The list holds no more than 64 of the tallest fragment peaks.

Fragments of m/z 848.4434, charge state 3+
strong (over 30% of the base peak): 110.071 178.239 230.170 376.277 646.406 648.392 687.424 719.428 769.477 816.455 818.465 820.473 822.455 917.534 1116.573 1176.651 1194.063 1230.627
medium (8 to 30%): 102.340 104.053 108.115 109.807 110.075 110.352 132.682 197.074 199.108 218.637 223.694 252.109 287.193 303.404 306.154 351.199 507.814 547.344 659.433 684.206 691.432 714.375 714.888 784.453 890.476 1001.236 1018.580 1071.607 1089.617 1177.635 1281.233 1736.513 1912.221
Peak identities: 376.28 is y(1); 646.41 is y(4); 890.48 is y(6); 1116.57 is y(8); 1230.63 is y(9); 687.42 is b(5); 818.47 is b(6); 917.53 is b(7); 1018.58 is b(8); 1089.62 is b(9); 1176.65 is b(10); 714.38 is b(12)^2; 1071.61 is b(9)-H2O; 659.43 is a(5); 252.11 is int(HN); 104.05 is immonium M; 110.07 is immonium H; 230.17 is whole tag
Rank 1: (tmt)-STIGVMVTASHNPEEDNGVK(tmt)
Assignment confidence: secure
Modifications: a TMT 6/10/11-plex tag on the N-terminus and a TMT 6/10/11-plex tag on K20; Formula: C102[13C]8H181N27[15N]2O37S; Theoretical neutral mass: 2542.3103 Da; Precursor mass error: -0.8 ppm; Intensity explained: 46%; Bonds covered: 11 of 19; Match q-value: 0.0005; Protein match: Phosphoacetylglucosamine mutase (PGM3, A0ABI7XBB7); Measured neutral mass: 2542.308 Da; Residues whose order the peaks leave open: S1-V5, P13-E14, E15-D16, N17-V19

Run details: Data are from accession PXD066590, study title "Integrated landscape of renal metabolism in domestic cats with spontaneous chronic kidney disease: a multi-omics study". Sampled organism(s): Felis catus. Cleaved with trypsin. The spectra were recorded on Orbitrap Fusion Lumos.